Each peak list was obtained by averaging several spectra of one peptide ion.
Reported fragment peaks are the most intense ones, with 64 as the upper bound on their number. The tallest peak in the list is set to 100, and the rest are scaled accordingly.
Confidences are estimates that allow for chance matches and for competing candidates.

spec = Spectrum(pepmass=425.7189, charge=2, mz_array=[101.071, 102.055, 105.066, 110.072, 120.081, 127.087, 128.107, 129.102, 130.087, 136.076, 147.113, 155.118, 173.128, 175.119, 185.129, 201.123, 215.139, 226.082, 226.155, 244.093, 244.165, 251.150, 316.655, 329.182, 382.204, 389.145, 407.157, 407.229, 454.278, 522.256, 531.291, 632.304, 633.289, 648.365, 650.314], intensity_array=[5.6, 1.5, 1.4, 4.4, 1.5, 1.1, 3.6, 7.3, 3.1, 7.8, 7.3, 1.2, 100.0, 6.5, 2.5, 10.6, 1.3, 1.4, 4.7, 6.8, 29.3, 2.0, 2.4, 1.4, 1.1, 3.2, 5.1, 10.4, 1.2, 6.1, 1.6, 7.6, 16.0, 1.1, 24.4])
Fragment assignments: 147.113 [y1], 244.165 [y2], 407.229 [y3], 522.256 [y4], 650.314 [y5], 382.204 [y6(2+)], 201.123 [b2], 329.182 [b3], 129.102 [y1-H2O], 130.087 [y1-NH3], 226.155 [y2-H2O], 632.304 [y5-H2O], 633.289 [y5-NH3], 316.655 [y5-H2O(2+)], 173.128 [a2], 244.093 [internal-QD], 407.157 [internal-QDY], 101.071 [imm(Q)], 136.076 [imm(Y)]
Likeliest peptide: SIQDYPK (99%)
Chemical formula: C38H59N9O13
Calculated monoisotopic mass: 849.4232 Da
Share of listed intensity explained: 88%
Protein: Adenine phosphoribosyltransferase (apt, P69503)

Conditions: Source organism: Escherichia coli. Fragmentation used: HCD.